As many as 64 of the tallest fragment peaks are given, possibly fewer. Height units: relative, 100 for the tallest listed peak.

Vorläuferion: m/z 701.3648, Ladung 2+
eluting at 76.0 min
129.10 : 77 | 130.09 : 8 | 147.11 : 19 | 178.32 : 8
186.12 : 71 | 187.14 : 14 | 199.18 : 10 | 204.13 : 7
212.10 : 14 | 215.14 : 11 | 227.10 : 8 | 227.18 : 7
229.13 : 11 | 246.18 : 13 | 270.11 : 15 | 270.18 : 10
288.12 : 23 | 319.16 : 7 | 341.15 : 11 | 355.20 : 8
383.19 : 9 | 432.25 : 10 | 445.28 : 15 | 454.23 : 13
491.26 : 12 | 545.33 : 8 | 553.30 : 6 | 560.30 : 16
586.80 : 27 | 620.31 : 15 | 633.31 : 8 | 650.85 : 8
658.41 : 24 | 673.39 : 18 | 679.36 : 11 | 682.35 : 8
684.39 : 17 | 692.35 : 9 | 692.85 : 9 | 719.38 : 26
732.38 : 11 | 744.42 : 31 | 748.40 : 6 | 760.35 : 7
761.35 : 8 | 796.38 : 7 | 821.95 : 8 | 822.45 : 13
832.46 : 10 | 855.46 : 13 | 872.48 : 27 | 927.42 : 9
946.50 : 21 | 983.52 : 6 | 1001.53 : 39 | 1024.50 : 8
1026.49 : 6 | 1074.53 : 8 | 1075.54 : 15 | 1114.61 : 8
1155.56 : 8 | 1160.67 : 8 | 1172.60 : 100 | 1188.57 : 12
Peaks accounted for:
* 147.11 = y1 +K
* 246.18 = y2 +V
* 445.28 = y5 +GAA
* 560.30 = y6 +D
* 673.39 = y7 +I
* 744.42 = y8 +A
* 872.48 = y9 +Q
* 1001.53 = y10 +E
* 1114.61 = y11 +L
* 288.12 = b3 +ADT
* 129.10 = y1-18
* 130.09 = y1-17
* 855.46 = y9-17
* 983.52 = y10-18
* 270.11 = b3-18
* 383.19 = b4-18
* 692.85 = precursor-17^2
Best candidate: ADTLEQAIDGAAVK
Confidence: confident
Alternatives: none in contention
Calculated monoisotopic mass: 1400.7147 Da
Precursor mass error: +0.2 ppm
Explained intensity: 34%
Cleavages seen: 9 of 13
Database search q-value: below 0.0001
Neutral mass: 1400.715 Da
Order taken from the database: A1-T3, G10-A12
Likely also present: LTNDNLVDELEK (2+, m/z 701.86): b2 215.14, y5 633.31, y6 732.38, y9 1074.53, y10 1188.57

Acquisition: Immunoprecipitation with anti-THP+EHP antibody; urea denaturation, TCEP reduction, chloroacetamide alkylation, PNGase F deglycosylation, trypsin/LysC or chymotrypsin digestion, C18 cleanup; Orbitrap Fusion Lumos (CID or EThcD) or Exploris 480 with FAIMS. Recorded for this sample: organism: Homo sapiens; method: Orbitrap Fusion Lumos, trypsin digest, EThcD. Protein cleavage by trypsin. Method used for fragmentation: HCD.